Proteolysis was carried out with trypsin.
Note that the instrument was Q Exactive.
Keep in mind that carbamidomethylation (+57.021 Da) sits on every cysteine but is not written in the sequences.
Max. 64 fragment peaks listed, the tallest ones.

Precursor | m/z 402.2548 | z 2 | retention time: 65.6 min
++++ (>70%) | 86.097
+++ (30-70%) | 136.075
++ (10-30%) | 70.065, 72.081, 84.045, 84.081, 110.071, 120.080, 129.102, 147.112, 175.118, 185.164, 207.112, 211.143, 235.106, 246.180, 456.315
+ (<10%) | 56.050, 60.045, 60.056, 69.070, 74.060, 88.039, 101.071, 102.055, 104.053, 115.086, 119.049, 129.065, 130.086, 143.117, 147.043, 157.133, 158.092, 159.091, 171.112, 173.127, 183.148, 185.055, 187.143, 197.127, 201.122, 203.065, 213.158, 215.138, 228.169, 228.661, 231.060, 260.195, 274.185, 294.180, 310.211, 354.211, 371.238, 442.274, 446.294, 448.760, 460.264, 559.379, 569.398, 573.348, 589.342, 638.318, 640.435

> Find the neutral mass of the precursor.
802.495 Da, i.e. (m/z − 1.00728) × 2.

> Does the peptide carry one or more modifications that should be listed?
No modifications to list.

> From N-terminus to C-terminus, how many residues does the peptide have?
7 residues.

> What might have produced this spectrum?
YAIPIVK, near certain

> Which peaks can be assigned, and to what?
Imm-P (70.07); Imm-V (72.08); Imm-K-NH3 (84.08); Imm-L/I (86.10); y1-H2O+ (129.10); y1-NH3+ (130.09); Imm-Y (136.08); y1+ (147.11); int(IP-CO) (183.15); int(IV-CO) (185.16); a2+ (207.11); int(IP) (211.14); int(IV) (213.16); y2-H2O+ (228.17); y4++ (228.66); b2+ (235.11); y2+ (246.18); int(PIV) (310.21); y4+ (456.32); y5+ (569.40); y6+ (640.44)

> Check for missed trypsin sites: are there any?
No missed sites.

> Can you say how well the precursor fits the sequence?
theoretical_mz=402.2549; error=-0.3 ppm.

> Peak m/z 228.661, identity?
You are looking at y4++ at m/z 228.661, which corresponds to the last 4 residues (PIVK), charge 2+.